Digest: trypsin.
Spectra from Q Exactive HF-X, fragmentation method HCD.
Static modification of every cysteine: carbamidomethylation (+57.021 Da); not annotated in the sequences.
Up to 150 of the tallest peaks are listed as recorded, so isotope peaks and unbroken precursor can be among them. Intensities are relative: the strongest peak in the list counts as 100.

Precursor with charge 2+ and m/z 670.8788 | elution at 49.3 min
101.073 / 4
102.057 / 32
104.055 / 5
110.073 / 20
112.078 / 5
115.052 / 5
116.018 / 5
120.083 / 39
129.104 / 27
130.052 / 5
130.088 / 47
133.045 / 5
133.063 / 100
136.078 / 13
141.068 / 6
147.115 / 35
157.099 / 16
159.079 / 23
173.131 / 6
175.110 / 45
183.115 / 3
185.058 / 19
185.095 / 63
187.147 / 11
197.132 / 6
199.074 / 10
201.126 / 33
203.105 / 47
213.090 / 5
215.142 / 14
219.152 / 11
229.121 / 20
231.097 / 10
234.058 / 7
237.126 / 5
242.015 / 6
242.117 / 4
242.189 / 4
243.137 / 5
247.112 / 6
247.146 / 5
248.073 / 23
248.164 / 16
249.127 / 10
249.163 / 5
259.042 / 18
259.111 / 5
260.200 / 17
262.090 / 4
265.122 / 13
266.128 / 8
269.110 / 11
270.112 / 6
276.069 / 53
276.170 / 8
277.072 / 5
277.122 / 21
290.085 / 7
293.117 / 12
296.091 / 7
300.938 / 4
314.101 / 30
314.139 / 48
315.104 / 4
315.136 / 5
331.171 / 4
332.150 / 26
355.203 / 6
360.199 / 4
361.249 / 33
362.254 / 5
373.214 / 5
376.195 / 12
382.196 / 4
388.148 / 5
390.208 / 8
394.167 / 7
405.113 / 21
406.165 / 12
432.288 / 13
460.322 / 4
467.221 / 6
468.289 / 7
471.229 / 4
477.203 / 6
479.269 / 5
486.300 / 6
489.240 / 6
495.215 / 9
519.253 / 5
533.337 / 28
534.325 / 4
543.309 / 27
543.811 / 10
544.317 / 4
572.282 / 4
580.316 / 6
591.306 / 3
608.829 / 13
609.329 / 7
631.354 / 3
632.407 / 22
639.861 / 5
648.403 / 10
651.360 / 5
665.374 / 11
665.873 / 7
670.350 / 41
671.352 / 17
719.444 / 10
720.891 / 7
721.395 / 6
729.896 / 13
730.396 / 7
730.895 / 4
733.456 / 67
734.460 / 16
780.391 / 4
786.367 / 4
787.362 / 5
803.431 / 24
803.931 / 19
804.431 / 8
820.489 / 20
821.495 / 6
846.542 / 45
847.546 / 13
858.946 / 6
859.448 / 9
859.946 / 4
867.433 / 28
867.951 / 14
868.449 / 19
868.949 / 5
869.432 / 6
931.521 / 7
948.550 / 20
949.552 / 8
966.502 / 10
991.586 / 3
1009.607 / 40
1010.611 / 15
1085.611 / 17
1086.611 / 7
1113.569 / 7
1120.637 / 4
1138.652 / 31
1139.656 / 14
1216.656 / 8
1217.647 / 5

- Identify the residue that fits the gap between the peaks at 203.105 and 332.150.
  The spacing comes out at 129.045. That corresponds to glutamate (E), residue mass 129.043.

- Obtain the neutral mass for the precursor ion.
  Evaluating 2 × (m/z − 1.00728) gives 1339.743 Da.

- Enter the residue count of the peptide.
  12 residues in total.

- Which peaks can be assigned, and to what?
  y(1) +K (147.115), y(2) +T (248.164), y(3) +L (361.249), y(4) +A (432.288), y(5) +T (533.337), y(6) +V (632.407), y(7) +T (733.456), y(8) +L (846.542), y(9) +Y (1009.607), y(10) +E (1138.652), b(2) +TT (203.105), b(3) +E (332.150), b(4) +Y (495.215), y(1)-H2O (129.104), y(1)-NH3 (130.088), y(10)-H2O (1120.637), b(2)-H2O (185.095), b(3)-H2O (314.139), b(4)-H2O (477.203), a(2) (175.110), a(4) (467.221), int. TVTA (373.214), int. TEY (394.167), E immonium (102.057), Y immonium (136.078), y(3)+i (362.254), y(7)+i (734.460), y(8)+i (847.546), y(9)+i (1010.611), y(10)+i (1139.656)

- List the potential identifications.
  TTEYLTVTALTK
Confidence: confident, 99%
Likely also present: DCEFEIMHQTASTVTLK (3+, m/z 670.66): y(2) (260.200), b(2) (276.069), b(3) (405.113), y(4) (460.322), y(6) (648.403), y(7) (719.444), y(8) (820.489), y(9) (948.550), y(10) (1085.611), y(11) (1216.656)